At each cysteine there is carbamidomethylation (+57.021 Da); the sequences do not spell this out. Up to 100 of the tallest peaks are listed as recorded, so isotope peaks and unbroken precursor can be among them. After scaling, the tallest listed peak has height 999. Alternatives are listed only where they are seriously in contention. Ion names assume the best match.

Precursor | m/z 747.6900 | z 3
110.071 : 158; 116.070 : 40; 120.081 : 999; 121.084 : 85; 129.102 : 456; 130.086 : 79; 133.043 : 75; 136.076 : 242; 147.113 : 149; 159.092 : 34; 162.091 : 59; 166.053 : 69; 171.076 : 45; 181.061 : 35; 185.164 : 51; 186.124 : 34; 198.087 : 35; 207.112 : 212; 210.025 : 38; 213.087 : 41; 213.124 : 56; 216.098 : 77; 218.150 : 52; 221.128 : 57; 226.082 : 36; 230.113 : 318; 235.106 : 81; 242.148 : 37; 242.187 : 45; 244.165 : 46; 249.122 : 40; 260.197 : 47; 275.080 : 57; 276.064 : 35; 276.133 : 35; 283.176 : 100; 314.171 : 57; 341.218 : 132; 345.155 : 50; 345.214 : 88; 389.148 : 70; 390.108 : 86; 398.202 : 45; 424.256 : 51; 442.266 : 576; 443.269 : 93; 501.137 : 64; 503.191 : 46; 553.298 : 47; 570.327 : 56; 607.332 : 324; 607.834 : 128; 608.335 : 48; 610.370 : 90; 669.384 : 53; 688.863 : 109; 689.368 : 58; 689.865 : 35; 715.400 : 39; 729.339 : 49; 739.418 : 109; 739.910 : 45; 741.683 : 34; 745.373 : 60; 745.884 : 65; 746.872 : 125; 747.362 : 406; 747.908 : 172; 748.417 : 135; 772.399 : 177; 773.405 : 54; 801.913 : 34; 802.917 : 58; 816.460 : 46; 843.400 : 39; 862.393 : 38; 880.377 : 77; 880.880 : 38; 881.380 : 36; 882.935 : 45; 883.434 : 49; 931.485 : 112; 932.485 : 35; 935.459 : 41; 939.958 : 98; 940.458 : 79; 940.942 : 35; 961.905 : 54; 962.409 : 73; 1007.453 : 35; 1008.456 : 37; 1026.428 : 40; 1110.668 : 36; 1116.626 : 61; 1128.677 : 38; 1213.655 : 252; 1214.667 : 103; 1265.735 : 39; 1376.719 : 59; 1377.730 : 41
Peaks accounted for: y2-NH3++ at 116.07 | imm F at 120.08 | imm F isotope at 121.08 | y1-H2O+ at 129.10 | y1-NH3+ at 130.09 | imm C(cam) at 133.04 | imm Y at 136.08 | y1+ at 147.11 | int GK at 186.12 | int SQ-H2O at 198.09 | a2+ at 207.11 | y4-NH3++ at 213.12 | int SQ at 216.10 | b2+ at 235.11 | int NC at 275.08 | int CD at 276.06 | int PGK at 283.18 | b3-H2O+ at 345.16 | y3+ at 345.21 | int CDI at 389.15 | int NCD at 390.11 | int PGKD at 398.20 | y4-H2O+ at 424.26 | y4+ at 442.27 | y4+ isotope at 443.27 | int NCDI at 503.19 | y5-NH3+ at 553.30 | y5+ at 570.33 | y11++ at 607.33 | y11++ isotope at 607.83 | y11++ 2nd isotope at 608.34 | y6+ at 669.38 | y12++ at 688.86 | y12++ isotope at 689.37 | y12++ 2nd isotope at 689.87 | precursor-H2O+++ at 741.68 | y14++ at 802.92 | y7+ at 816.46 | y15++ at 882.94 | y15++ isotope at 883.43 | y8+ at 931.49 | y8+ isotope at 932.49 | y16++ at 939.96 | y16++ isotope at 940.46 | y11+ at 1213.66 | y11+ isotope at 1214.67 | y12+ at 1376.72 | y12+ isotope at 1377.73
Assignment: FSQNCDIYPGKDFVQPPTK (prob. 0.99)
Modified residues: only the fixed ones
Formula: C101H149N25O31S
Calculated monoisotopic mass: 2240.0572 Da
Precursor mass error: -4.0 ppm
Intensity explained: 61%

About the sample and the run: Biological source: Homo sapiens. Recorded for this sample: material: urine; clinical group: healthy; extract: protein fraction (ultrafiltration retentate, digested); fraction: fraction 6; method: LC-MS/MS, Q Exactive. MS2 fragmentation method: HCD.